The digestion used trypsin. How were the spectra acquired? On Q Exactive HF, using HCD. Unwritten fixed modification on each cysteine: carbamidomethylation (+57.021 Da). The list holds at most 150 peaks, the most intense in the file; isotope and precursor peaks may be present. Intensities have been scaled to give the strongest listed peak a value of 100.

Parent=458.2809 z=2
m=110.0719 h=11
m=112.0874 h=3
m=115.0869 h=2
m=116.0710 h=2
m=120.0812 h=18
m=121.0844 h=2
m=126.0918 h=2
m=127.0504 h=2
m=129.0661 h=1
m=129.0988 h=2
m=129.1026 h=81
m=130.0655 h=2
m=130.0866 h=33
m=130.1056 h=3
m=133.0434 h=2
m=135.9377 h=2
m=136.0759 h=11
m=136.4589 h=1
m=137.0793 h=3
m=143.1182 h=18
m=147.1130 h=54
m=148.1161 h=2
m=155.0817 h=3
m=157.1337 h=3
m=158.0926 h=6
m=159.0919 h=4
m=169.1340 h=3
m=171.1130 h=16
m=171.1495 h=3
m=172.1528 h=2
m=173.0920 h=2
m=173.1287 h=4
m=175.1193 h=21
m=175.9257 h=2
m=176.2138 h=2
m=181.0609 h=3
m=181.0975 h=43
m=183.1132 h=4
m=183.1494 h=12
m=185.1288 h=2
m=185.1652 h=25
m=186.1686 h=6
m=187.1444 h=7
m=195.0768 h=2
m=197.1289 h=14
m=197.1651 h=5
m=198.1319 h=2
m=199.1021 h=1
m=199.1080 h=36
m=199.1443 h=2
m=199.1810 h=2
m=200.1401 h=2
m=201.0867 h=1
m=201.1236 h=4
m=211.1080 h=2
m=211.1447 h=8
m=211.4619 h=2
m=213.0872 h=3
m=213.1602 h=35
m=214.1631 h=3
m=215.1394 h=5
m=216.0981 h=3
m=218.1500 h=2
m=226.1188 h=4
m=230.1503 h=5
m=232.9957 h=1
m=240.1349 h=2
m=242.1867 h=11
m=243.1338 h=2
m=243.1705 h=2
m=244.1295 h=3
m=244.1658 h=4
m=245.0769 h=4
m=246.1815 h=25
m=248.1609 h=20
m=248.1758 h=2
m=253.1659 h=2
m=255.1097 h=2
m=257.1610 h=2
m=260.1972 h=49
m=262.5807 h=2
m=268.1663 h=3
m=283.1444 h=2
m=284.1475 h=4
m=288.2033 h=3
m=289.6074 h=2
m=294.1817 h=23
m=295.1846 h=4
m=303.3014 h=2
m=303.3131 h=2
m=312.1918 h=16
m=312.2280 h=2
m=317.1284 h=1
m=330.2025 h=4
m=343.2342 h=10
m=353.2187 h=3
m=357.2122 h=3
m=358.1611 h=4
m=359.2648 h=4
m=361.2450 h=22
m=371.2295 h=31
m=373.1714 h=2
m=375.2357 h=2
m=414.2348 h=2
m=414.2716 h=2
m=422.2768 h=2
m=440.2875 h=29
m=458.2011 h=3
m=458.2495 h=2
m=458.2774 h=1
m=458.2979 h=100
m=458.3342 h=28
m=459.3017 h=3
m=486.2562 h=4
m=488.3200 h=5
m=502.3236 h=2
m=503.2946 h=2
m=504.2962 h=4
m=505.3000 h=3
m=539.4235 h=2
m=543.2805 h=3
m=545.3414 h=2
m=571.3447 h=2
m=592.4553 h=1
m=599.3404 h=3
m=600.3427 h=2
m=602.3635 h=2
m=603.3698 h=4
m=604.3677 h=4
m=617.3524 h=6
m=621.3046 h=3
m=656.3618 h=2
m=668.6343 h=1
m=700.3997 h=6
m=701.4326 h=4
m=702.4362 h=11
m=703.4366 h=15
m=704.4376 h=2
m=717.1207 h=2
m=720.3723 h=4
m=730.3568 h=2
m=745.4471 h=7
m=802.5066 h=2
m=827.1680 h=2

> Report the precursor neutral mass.
Computed: 914.547 Da. Method: (m/z − 1.00728) × 2.

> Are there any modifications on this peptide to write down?
The answer is no.

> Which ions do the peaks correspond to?
| m/z | ion |
|---|---|
| 129.1026 | y1-H2O |
| 147.1130 | y1 |
| 260.1972 | y2 |
| 199.1080 | b4-NH3++ |
| 130.0866 | y1-NH3 |
| 143.1182 | a2 |
| 171.1130 | b2 |
| 242.1867 | y2-H2O |
| 745.4471 | y6 |
| 617.3524 | y5 |
| 358.1611 | int(DEL) |
| 486.2562 | int(LKDE) |
| 130.1056 | y1-H2O iso1 |
| 599.3404 | y5-H2O |
| 357.2122 | int(LKD) |
| 543.2805 | b5 |
| 502.3236 | y4 |
| 148.1161 | y1 iso1 |
| 373.1714 | int(KDE) |
| 414.2348 | b4 |
| 243.1705 | y2-NH3 |
| 656.3618 | b6 |
| 600.3427 | y5-H2O iso1 |
| 458.2774 | parent++ |

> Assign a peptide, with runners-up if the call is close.
  GLKDELLK (0.98)

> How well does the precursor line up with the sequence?
The computed m/z is 458.2791; the error is therefore +3.9 ppm.

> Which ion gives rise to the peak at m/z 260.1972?
That peak, m/z 260.1972, is y2: the last 2 residues (LK), charge 1+.

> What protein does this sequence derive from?
Switch-associated protein 70 (Swap70, Q6A028), residues 3 to 10.

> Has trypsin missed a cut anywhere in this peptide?
1, located after K3.